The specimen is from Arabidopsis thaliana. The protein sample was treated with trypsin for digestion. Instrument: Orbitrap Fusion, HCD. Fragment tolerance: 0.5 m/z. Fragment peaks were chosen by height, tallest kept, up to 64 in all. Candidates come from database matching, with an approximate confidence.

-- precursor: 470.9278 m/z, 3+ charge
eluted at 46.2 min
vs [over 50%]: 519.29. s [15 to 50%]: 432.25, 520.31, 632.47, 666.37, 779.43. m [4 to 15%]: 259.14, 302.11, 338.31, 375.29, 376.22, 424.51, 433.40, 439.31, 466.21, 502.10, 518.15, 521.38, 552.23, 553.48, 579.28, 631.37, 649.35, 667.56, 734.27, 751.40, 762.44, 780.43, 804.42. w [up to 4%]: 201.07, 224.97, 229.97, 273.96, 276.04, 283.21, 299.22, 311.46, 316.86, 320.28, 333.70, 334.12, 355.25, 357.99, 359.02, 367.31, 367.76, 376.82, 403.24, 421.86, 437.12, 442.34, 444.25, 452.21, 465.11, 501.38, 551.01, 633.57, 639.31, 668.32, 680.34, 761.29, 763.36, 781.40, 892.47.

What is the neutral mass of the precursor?
1409.762 Da, obtained as 3 × (m/z − 1.00728).

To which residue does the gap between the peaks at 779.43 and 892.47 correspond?
The step is 113.04; leucine or isoleucine (L/I) has residue mass 113.08 and matches it.

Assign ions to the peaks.
375.29 y3+ +VTR; 432.25 y4+ +G; 519.29 y5+ +S; 632.47 y6+ +I; 316.86 y6++; 201.07 b2+ +LS; 338.31 b3+ +H; 552.23 b5+ +VD; 666.37 b6+ +N; 333.70 b6++; 779.43 b7+ +L; 892.47 b8+ +I; 259.14 y2-NH3+; 751.40 a7+; 433.40 y4+ isotope; 520.31 y5+ isotope; 633.57 y6+ isotope; 667.56 b6+ isotope; 780.43 b7+ isotope

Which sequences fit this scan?
LSHVDNLISGVTR
Reliability: 0.99

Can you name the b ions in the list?
b2, b3, b5, b6, b7 and b8.